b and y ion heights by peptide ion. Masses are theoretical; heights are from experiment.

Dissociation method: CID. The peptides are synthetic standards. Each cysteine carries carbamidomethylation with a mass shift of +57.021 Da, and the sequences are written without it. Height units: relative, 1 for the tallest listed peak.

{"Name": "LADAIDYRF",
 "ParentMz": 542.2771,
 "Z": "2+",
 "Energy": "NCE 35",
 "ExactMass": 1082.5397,
 "peakList": [[166.086, 0.04, "y1"], [185.128, 0.13, "b2"], [300.155, 0.22, "b3"], [322.187, 0.07, "y2"], [371.193, 0.29, "b4"], [450.217, 0.08, "y7++"], [459.738, 0.27, "b8++"], [484.277, 0.42, "b5"], [485.251, 0.44, "y3"], [599.304, 0.21, "b6"], [600.278, 1.00, "y4"], [713.362, 0.58, "y5"], [762.367, 0.04, "b7"], [784.399, 0.18, "y6"], [899.426, 0.67, "y7"], [918.468, 0.15, "b8"], [970.463, 0.06, "y8"]]}

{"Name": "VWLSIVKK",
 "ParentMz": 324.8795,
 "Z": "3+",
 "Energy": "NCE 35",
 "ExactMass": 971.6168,
 "peakList": [[147.113, 0.02, "y1"], [187.642, 0.05, "y3++"], [275.208, 0.01, "y2"], [286.155, 0.19, "b2"], [287.700, 0.05, "y5++"], [344.242, 0.61, "y6++"], [374.276, 0.06, "y3"], [437.281, 1.00, "y7++"], [486.271, 0.02, "b4"], [487.360, 0.04, "y4"], [574.392, 0.07, "y5"]]}

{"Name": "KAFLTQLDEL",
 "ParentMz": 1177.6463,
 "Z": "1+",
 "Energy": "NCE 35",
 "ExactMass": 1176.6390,
 "peakList": [[460.292, 0.07, "b4"], [489.255, 0.04, "y4"], [561.340, 0.07, "b5"], [617.314, 0.03, "y5"], [689.398, 0.11, "b6"], [718.362, 0.08, "y6"], [802.482, 0.33, "b7"], [831.446, 0.03, "y7"], [917.509, 0.69, "b8"], [978.514, 0.04, "y8"], [1046.552, 1.00, "b9"], [1049.551, 0.01, "y9"]]}

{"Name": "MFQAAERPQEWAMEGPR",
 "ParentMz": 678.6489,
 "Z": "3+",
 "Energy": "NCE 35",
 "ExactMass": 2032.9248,
 "peakList": [[272.172, 0.01, "y2"], [279.116, 0.07, "b2"], [329.193, 0.07, "y3"], [330.660, 0.02, "y6++"], [407.175, 0.12, "b3"], [417.700, 0.03, "b7++"], [423.700, 0.02, "y7++"], [458.236, 0.06, "y4"], [478.212, 0.09, "b4"], [530.256, 0.02, "b9++"], [549.249, 0.08, "b5"], [552.251, 0.01, "y9++"], [589.276, 0.14, "y5"], [594.777, 0.05, "b10++"], [600.777, 0.13, "y10++"], [660.313, 0.20, "y6"], [687.817, 0.02, "b11++"], [723.335, 0.16, "b12++"], [743.349, 0.40, "y12++"], [778.867, 0.60, "y13++"], [788.855, 0.03, "b13++"], [814.386, 1.00, "y14++"], [834.393, 0.07, "b7"], [846.393, 0.06, "y7"], [853.377, 0.09, "b14++"], [878.415, 0.99, "y15++"], [881.887, 0.05, "b15++"], [951.949, 0.18, "y16++"], [975.435, 0.02, "y8"], [1200.547, 0.02, "y10"]]}

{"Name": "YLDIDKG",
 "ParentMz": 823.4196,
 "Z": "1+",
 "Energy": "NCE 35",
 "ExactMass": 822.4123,
 "peakList": [[277.155, 0.18, "b2"], [319.161, 0.21, "y3"], [392.182, 1.00, "b3"], [432.245, 0.25, "y4"], [505.266, 0.21, "b4"], [547.272, 0.28, "y5"], [620.293, 0.79, "b5"], [660.356, 0.03, "y6"], [748.388, 0.20, "b6"]]}

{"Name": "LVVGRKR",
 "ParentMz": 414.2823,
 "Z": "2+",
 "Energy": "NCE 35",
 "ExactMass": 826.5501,
 "peakList": [[175.119, 0.82, "y1"], [213.160, 0.21, "b2"], [258.672, 0.15, "y4++"], [303.214, 0.15, "y2"], [308.206, 0.39, "y5++"], [312.228, 0.06, "b3"], [327.227, 0.15, "b6++"], [357.740, 0.18, "y6++"], [369.250, 0.06, "b4"], [459.315, 0.06, "y3"], [516.336, 0.18, "y4"], [525.351, 0.15, "b5"], [615.405, 0.21, "y5"], [653.446, 1.00, "b6"]]}

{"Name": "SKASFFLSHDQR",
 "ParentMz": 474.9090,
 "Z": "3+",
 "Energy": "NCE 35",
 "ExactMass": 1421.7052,
 "peakList": [[216.134, 0.09, "b2"], [278.135, 0.03, "y4++"], [287.171, 0.02, "b3"], [303.178, 0.36, "y2"], [321.651, 0.03, "y5++"], [378.193, 0.02, "y6++"], [418.204, 0.04, "y3"], [451.728, 0.03, "y7++"], [503.261, 0.01, "b9++"], [521.272, 0.01, "b5"], [525.262, 0.05, "y8++"], [555.263, 0.04, "y4"], [560.775, 0.53, "b10++"], [568.778, 0.11, "y9++"], [604.296, 1.00, "y10++"], [642.295, 0.08, "y5"], [668.340, 0.04, "b6"], [755.379, 0.02, "y6"], [781.424, 0.02, "b7"]]}

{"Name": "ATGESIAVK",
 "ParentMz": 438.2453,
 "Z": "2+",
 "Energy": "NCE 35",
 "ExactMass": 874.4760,
 "peakList": [[147.113, 0.05, "y1"], [173.092, 0.28, "b2"], [246.181, 0.07, "y2"], [317.218, 0.10, "y3"], [352.203, 0.02, "y7++"], [359.156, 0.08, "b4"], [402.727, 0.22, "y8++"], [430.302, 0.47, "y4"], [517.334, 0.23, "y5"], [559.272, 0.03, "b6"], [630.309, 0.03, "b7"], [646.377, 0.06, "y6"], [703.398, 1.00, "y7"], [729.378, 0.07, "b8"], [804.446, 0.02, "y8"]]}

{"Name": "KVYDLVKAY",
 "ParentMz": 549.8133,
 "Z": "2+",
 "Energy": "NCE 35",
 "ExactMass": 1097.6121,
 "peakList": [[182.081, 0.43, "y1"], [228.171, 0.19, "b2"], [253.118, 0.42, "y2"], [253.634, 0.04, "b4++"], [310.176, 0.01, "b5++"], [381.213, 0.51, "y3"], [391.234, 0.08, "b3"], [423.758, 0.01, "b7++"], [436.232, 0.03, "y7++"], [459.276, 0.90, "b8++"], [480.282, 0.24, "y4"], [506.261, 0.46, "b4"], [593.366, 0.40, "y5"], [619.345, 0.23, "b5"], [708.393, 0.24, "y6"], [718.413, 0.95, "b6"], [846.508, 0.74, "b7"], [871.456, 1.00, "y7"], [917.545, 0.34, "b8"], [970.524, 0.55, "y8"]]}